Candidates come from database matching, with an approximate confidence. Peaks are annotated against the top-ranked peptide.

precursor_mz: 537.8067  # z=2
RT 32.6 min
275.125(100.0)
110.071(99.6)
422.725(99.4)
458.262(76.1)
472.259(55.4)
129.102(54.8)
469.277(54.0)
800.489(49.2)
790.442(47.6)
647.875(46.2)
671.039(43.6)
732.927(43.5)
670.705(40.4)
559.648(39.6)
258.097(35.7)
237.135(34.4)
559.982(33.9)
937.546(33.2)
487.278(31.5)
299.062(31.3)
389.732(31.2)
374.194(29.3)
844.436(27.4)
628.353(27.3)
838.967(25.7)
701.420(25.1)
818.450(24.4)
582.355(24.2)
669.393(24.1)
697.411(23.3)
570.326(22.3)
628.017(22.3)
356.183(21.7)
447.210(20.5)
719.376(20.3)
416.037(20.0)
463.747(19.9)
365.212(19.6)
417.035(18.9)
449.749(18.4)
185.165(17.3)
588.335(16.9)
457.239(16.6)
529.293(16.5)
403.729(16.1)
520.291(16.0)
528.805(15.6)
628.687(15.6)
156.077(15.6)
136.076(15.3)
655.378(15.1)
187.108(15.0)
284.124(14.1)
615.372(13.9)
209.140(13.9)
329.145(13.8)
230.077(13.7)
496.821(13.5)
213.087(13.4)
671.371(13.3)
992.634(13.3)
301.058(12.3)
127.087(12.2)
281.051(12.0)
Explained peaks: y5 at 588.335, y6 at 701.420, y7 at 800.489, y8 at 937.546, y8^2 at 469.277, b2 at 275.125, b3 at 374.194, b4 at 487.278, b5 at 615.372, b6^2 at 365.212, b7 at 844.436, b7^2 at 422.725, b8^2 at 472.259, y5-18 at 570.326, b3-18 at 356.183, b8-17^2 at 463.747, precursor-18^2 at 528.805, precursor-17^2 at 529.293, internal HV-28 at 209.140, internal ND at 230.077, internal HV at 237.135, internal NDV at 329.145, internal KNDV at 457.239, H immonium at 110.071
Peptide: HHVLKNDVL
Est. probability: 0.99
Close rivals: n/a
PTMs: none; Elemental formula: C48H79N15O13; Monoisotopic mass: 1073.5982 Da; Mass error: +0.6 ppm; Matched intensity: 45%; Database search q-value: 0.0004; Organism: Homo sapiens

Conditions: The sample analysed here came from Homo sapiens. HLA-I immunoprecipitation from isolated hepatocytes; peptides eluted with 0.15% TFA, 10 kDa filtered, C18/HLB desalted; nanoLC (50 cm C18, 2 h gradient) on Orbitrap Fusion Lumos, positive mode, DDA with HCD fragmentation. The peptides under study were measured in the absence of a protease digestion step. Measured on Orbitrap Fusion Lumos (HCD).